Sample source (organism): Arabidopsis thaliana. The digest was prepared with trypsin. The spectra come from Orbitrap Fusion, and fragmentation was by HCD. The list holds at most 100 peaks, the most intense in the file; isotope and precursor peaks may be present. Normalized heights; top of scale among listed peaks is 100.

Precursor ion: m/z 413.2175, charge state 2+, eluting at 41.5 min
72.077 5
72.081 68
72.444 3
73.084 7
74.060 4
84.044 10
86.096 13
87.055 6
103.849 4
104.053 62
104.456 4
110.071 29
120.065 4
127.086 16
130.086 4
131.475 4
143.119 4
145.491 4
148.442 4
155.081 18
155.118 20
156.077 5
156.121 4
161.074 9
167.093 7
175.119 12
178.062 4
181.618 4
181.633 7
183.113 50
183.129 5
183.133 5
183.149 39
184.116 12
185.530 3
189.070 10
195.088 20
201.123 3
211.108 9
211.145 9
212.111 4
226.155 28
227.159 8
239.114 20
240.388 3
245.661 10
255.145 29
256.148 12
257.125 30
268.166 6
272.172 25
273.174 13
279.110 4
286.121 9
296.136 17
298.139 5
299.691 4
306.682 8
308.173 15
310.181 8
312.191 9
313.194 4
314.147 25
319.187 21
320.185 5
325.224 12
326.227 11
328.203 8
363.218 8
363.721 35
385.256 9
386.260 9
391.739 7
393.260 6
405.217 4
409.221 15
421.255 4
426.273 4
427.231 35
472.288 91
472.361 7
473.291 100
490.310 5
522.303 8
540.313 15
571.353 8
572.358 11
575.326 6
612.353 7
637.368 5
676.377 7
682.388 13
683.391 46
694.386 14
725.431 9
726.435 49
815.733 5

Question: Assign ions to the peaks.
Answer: 120.065 y1 | 257.125 y2 | 314.147 y3 | 427.231 y4 | 540.313 y5 | 637.368 y6 | 319.187 y6++ | 694.386 y7 | 189.070 b2 | 286.121 b3 | 239.114 y2-H2O | 296.136 y3-H2O | 409.221 y4-H2O | 522.303 y5-H2O | 310.181 y6-H2O++ | 676.377 y7-H2O | 161.074 a2 | 268.166 int. GPI | 308.173 int. LGH | 421.255 int. ILGH | 74.060 Imm-T | 86.096 Imm-L/I | 104.053 Imm-M | 110.071 Imm-H

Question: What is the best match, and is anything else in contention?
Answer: MGPILGHT, 99%